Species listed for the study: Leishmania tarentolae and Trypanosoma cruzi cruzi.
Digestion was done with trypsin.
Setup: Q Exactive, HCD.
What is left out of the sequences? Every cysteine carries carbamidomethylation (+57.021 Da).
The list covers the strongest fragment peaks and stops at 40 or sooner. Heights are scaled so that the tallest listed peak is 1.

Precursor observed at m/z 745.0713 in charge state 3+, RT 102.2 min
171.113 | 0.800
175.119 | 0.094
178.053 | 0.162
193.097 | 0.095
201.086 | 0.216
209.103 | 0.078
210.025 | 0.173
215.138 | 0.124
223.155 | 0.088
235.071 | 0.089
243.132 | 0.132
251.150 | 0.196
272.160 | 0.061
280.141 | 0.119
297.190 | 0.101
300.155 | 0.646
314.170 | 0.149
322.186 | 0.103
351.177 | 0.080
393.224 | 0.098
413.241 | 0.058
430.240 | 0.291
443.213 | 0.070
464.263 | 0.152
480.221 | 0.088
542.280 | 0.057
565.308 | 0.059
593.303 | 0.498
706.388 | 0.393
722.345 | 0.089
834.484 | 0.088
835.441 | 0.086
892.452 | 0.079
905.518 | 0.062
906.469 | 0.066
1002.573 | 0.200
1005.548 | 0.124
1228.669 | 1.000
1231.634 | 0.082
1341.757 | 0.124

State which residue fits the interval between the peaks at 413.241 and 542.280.
The spacing of 129.039 matches glutamate (E), whose residue mass is 129.043.

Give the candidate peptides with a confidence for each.
VAELEAAAHLPEPAKLYPGTR
P(correct): 0.99
Alternatives: n/a

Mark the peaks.
171.11 is b2 | 175.12 is y1 | 201.09 is internal-AE | 209.10 is internal-AH | 215.14 is internal-EL-CO | 223.16 is internal-HL-CO | 243.13 is internal-EL | 251.15 is internal-HL | 272.16 is a3 | 280.14 is internal-AAH | 297.19 is internal-PAK | 300.16 is b3 | 314.17 is internal-AEL | 322.19 is internal-AHL | 351.18 is internal-AAAH | 393.22 is internal-AAHL | 413.24 is b4 | 430.24 is y4 | 443.21 is internal-AELE | 542.28 is b5 | 593.30 is y5 | 706.39 is y6 | 834.48 is y7 | 892.45 is b9 | 905.52 is y8 | 1002.57 is y9 | 1228.67 is y11 | 1231.63 is b12 | 1341.76 is y12

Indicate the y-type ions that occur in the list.
y1, y4, y5, y6, y7, y8, y9, y11 and y12.